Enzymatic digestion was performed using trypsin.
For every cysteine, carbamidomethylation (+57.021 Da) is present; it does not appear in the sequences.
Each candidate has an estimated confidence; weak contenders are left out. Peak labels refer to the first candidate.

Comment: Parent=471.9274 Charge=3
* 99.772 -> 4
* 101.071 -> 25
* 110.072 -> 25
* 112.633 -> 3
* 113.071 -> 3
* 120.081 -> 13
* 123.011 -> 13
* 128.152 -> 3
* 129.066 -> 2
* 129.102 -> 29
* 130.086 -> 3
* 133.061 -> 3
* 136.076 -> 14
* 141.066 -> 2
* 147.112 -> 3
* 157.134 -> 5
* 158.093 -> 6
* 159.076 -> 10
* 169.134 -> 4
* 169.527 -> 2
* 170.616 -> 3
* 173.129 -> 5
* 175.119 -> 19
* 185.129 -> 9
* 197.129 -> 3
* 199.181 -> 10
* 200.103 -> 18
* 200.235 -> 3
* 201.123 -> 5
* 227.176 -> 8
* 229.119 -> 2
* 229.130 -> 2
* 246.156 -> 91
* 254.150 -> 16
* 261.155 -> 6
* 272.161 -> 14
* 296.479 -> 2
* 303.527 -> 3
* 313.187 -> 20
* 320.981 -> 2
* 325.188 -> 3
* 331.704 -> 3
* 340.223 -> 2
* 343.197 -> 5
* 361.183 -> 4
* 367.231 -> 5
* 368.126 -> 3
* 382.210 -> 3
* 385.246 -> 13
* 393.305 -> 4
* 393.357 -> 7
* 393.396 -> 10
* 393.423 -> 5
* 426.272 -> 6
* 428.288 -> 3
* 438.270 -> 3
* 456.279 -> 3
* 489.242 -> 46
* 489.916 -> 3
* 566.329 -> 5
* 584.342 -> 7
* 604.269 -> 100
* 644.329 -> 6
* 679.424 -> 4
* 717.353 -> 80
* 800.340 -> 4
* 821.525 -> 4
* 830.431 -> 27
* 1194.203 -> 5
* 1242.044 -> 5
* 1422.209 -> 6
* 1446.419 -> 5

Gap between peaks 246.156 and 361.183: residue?
Difference 115.027, in line with aspartate (D) (residue mass 115.027).

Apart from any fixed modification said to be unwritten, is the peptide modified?
The answer is no.

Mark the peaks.
175.12 is y1 +R, 246.16 is y2 +A, 361.18 is y3 +D, 489.24 is y4 +Q, 604.27 is y5 +D, 717.35 is y6 +L, 830.43 is y7 +I, 159.08 is b2 +AS, 272.16 is b3 +I, 385.25 is b4 +L, 456.28 is b5 +A, 584.34 is b6 +Q, 158.09 is y1-NH3, 229.13 is y2-NH3, 141.07 is b2-H2O, 254.15 is b3-H2O, 367.23 is b4-H2O, 438.27 is b5-H2O, 566.33 is b6-H2O, 428.29 is a5, 157.13 is int LA-CO, 173.13 is int SI-CO, 185.13 is int LA, 199.18 is int IL-CO, 200.10 is int AQ, 201.12 is int SI, 227.18 is int IL, 229.12 is int LD, 313.19 is int LAQ, 426.27 is int ILAQ, 101.07 is immonium Q

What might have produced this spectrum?
ASILAQILDQDAR
Est. probability: 0.99

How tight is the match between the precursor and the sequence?
Error -1.4 ppm vs. calculated m/z 471.9281.

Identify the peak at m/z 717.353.
The m/z 717.353 peak is y6, meaning the last 6 residues (LDQDAR), charge 1+.